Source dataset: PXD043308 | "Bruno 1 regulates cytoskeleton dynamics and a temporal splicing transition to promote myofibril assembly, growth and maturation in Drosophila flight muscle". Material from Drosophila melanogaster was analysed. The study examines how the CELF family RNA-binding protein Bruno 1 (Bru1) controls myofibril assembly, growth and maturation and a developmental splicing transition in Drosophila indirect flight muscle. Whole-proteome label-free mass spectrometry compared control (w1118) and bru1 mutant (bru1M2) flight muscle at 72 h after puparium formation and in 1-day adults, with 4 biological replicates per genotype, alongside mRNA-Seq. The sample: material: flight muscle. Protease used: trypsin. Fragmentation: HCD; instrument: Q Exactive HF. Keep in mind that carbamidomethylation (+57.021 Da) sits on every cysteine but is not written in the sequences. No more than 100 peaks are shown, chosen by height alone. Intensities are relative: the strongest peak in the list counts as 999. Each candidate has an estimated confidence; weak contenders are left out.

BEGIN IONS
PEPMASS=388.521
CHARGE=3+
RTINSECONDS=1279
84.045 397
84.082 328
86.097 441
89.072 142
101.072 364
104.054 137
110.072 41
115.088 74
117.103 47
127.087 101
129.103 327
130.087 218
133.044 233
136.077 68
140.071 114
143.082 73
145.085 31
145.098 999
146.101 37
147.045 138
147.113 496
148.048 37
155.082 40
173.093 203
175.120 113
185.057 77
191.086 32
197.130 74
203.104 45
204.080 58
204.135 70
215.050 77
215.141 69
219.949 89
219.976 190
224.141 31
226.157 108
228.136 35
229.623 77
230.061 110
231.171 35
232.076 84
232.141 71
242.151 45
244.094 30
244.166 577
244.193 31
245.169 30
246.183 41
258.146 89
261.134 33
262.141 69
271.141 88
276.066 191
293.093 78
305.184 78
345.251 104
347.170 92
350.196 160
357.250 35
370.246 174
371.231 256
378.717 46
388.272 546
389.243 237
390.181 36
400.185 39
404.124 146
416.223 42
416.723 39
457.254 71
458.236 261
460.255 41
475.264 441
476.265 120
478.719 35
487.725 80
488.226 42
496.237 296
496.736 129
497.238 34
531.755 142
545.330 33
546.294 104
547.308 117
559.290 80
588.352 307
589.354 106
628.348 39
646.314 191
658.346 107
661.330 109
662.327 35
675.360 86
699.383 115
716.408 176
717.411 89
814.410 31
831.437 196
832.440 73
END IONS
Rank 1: TACDQLGRDK
Match confidence: 0.99
Alternative assignments: n/a
Share of listed intensity explained: 54%
Backbone bonds with an ion: 8 of 9
Precursor neutral mass: 1162.541 Da
Residues the ladder does not order: G7-R8
Ions assigned:
  84.045 Imm-Q-NH3
  84.082 Imm-K-NH3
  86.097 Imm-L/I
  101.072 Imm-Q
  129.103 y1-H2O
  130.087 y1-NH3
  133.044 Imm-C(cam)
  145.098 a2
  146.101 a2 isotope
  147.113 y1
  155.082 b2-H2O
  173.093 b2
  229.623 y4-NH3++
  262.141 y2
  350.196 y6-NH3++
  404.124 int CDQ
  416.223 y7++
  416.723 y7++ isotope
  457.254 y4-H2O
  458.236 y4-NH3
  475.264 y4
  476.265 y4 isotope
  487.725 y8-NH3++
  488.226 y8-NH3++ isotope
  496.237 y8++
  496.736 y8++ isotope
  497.238 y8++ 2nd isotope
  531.755 y9++
  588.352 y5
  589.354 y5 isotope
  699.383 y6-NH3
  716.408 y6
  717.411 y6 isotope
  814.410 y7-NH3
  831.437 y7
  832.440 y7 isotope